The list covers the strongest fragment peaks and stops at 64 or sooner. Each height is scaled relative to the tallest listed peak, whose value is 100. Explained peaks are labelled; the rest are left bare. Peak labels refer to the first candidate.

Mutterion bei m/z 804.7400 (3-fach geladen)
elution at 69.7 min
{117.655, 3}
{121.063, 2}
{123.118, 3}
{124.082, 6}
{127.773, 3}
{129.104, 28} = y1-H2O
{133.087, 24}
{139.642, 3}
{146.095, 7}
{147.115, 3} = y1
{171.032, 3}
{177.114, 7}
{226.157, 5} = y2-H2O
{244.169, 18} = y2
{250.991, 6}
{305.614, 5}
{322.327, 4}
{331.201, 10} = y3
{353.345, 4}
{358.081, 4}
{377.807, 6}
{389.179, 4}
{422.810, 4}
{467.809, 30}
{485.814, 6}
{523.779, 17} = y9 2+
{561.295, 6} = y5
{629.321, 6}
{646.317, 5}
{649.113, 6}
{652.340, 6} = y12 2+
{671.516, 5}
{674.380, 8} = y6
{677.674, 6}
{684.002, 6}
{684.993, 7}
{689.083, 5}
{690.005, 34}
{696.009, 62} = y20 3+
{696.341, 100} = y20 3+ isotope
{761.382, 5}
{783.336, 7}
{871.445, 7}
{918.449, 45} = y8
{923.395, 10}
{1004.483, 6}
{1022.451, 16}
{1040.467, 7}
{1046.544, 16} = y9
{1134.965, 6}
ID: [+42.0106]-KRGGSGSHNWGTVKDELTESPK (highly likely)
Elemental formula: C102H162N32O36
Theoretical neutral mass: 2411.1829 Da
Mass error: +6.3 ppm
Bond coverage: 9 of 21
Protein: SERPINE1 mRNA-binding protein 1 (SERBP1, Q8NC51)
Position in protein: 215-236
Species: Homo sapiens
Order not fixed by the main ion series: K1-R2, G3-W10, G11-V13, D15-E16, T18-E19

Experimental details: Origin (species): Homo sapiens. Dissociation method: HCD.